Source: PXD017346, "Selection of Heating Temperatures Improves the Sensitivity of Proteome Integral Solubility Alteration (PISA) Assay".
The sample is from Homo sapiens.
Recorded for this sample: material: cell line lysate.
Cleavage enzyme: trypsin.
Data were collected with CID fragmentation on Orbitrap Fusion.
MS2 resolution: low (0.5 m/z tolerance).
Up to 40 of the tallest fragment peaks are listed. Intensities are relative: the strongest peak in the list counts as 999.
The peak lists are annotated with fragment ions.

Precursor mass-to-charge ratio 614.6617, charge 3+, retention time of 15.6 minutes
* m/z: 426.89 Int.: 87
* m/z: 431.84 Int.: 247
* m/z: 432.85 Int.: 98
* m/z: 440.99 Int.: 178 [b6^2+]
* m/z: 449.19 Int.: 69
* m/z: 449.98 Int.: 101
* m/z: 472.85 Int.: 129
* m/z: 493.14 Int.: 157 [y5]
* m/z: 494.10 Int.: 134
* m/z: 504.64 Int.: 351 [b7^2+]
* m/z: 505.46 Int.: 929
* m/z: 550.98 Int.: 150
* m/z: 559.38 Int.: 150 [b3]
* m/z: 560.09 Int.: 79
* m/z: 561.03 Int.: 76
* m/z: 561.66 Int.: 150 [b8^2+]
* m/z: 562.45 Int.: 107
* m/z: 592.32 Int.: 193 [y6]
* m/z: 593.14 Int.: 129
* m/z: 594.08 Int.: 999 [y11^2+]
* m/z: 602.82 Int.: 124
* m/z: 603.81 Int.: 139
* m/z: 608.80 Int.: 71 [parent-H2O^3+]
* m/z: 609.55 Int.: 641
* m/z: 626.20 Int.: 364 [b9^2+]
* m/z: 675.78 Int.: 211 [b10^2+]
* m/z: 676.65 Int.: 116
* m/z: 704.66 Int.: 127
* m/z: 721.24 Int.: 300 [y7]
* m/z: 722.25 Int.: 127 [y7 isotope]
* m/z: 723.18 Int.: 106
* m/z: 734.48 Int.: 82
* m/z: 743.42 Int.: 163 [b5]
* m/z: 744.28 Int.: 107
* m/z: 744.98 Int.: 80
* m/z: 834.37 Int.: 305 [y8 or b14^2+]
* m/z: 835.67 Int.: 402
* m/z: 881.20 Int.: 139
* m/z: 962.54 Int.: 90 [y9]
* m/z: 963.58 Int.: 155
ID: (tmt)-DLTPSHQLEVGGGFR (prob. 99%)
Calculated mass: 1840.9635 Da
Precursor mass error: -0.1 ppm
Share of listed intensity explained: 46%
Cleavages seen: 8 of 14
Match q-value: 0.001
Protein: Inactive histone-lysine N-methyltransferase 2E (KMT2E, Q8IZD2)
Species: Homo sapiens
Order not shown by the fragments: D1-T3, G11-R15